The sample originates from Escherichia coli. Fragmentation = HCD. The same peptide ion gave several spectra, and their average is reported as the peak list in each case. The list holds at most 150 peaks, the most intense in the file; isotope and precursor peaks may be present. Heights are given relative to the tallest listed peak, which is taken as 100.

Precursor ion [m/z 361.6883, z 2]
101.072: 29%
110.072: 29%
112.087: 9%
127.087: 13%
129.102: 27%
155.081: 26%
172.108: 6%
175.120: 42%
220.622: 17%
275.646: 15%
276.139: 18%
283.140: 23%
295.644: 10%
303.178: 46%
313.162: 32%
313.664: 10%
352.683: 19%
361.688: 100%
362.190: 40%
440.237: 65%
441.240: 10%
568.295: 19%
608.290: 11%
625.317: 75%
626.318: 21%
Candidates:
- PGQHGAR (99%)
Elemental formula: C29H47N13O9; Calculated mass: 721.3620 Da; Cleavages seen: 5 of 6; Organism: Escherichia coli; Order not shown by the fragments: G5-A6
Annotated peaks: parent++ 361.688 | y6 625.317 | y4 440.237 | y3 303.178 | y1 175.120 | parent++ iso1 362.190 | y6++ 313.162 | immonium H 110.072 | immonium Q 101.072 | b2 155.081 | b3 283.140 | y6 iso1 626.318 | y5 568.295 | parent-H2O++ 352.683 | y5-NH3++ 276.139 | y4++ 220.622 | a2 127.087 | y6-NH3 608.290 | y4 iso1 441.240 | y6++ iso1 313.664 | immonium R-NH3 112.087